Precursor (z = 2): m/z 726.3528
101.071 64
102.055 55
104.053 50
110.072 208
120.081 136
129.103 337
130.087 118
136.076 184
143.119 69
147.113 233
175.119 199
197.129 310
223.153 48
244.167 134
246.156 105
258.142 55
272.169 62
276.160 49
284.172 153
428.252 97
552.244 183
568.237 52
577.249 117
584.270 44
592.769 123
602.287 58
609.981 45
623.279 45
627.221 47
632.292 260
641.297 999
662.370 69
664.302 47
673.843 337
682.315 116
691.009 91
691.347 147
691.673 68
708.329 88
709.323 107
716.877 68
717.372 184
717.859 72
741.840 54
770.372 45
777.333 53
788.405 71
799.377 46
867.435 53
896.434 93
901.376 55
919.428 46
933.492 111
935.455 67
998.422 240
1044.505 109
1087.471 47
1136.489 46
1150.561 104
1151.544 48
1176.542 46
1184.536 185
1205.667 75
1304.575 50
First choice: GLPPGSNFPEGDHK
Match probability: 0.99
Other possibilities: -
Modified residues: none; Molecular formula: C64H94N18O21; Calculated monoisotopic mass: 1450.6841 Da; Explained intensity: 42%; Cleavages seen: 7 of 13; Protein: Sushi repeat-containing protein SRPX (SRPX, P78539); Protein positions: 223-236; Species: Homo sapiens
Annotated peaks: [(102.055, "immonium E"), (110.072, "immonium H"), (120.081, "immonium F"), (129.103, "y1-H2O"), (130.087, "y1-NH3"), (143.119, "a2"), (147.113, "y1"), (284.172, "y2"), (568.237, "y5-NH3"), (592.769, "y11++"), (632.292, "y12-H2O++"), (641.297, "y12++"), (664.302, "y6-H2O"), (682.315, "y6"), (867.435, "b9"), (1087.471, "y10"), (1184.536, "y11")]

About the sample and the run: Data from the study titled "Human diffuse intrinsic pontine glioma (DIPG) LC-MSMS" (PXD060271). The sample under study is from Homo sapiens. Proteins were digested with trypsin. Measured on Q Exactive HF (HCD).